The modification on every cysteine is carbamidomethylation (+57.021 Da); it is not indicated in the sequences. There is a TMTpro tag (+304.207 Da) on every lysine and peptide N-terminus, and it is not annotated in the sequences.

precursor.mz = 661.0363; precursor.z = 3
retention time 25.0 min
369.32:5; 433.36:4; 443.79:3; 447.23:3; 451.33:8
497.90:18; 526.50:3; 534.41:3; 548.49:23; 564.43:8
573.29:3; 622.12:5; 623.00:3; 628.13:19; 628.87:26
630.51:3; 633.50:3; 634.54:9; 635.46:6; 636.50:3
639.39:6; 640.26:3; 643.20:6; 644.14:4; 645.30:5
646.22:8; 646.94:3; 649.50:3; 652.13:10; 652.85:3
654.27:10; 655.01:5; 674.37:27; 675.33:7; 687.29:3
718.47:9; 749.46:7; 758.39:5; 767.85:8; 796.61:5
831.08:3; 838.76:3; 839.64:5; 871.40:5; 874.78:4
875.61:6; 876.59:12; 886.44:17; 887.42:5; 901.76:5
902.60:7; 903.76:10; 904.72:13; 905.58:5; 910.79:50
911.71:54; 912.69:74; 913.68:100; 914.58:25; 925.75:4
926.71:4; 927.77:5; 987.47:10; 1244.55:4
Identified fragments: 447.23 -> y4; 674.37 -> y6; 886.44 -> y8; 443.79 -> y8^2; 987.47 -> y9; 1244.55 -> y11; 497.90 -> b3^2; 548.49 -> b4^2; 654.27 -> b6^2; 718.47 -> b7^2; 767.85 -> b8^2; 796.61 -> b9^2; 903.76 -> b11^2; 675.33 -> y6 iso1; 887.42 -> y8 iso1
ID: KQETPDQVGSQR (secure)
PTMs: only the fixed ones; Chemical formula: C71[13C]14H143N21[15N]4O28; Calculated monoisotopic mass: 1980.0885 Da; Backbone bonds with an ion: 8 of 11; Source protein: Protein kinase C epsilon type (PRKCE, Q02156); Observed mass: 1980.087 Da; Residues whose order the peaks leave open: Q2-E3, P5-D6, S10-Q11

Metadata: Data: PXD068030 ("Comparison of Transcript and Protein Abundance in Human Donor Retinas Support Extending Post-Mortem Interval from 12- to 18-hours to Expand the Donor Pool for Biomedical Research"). This one is from Homo sapiens. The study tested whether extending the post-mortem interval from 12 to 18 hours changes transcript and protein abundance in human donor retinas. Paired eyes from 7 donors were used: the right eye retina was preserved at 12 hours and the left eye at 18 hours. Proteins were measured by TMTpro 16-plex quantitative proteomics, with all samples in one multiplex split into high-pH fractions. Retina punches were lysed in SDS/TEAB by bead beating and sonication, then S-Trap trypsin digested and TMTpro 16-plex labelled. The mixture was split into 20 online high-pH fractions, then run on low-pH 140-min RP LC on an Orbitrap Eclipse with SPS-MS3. Sample details: material: retina (macular punch inferior to fovea); mixed in multiplex: post-mortem interval 12 h and 18 h, 7 donors; fraction: high pH fraction 23% acetonitrile. The sample was digested using trypsin. The measurements used Orbitrap Eclipse as the mass spectrometer and CID for fragmentation. The fragment scans are low resolution (about ±0.5 m/z).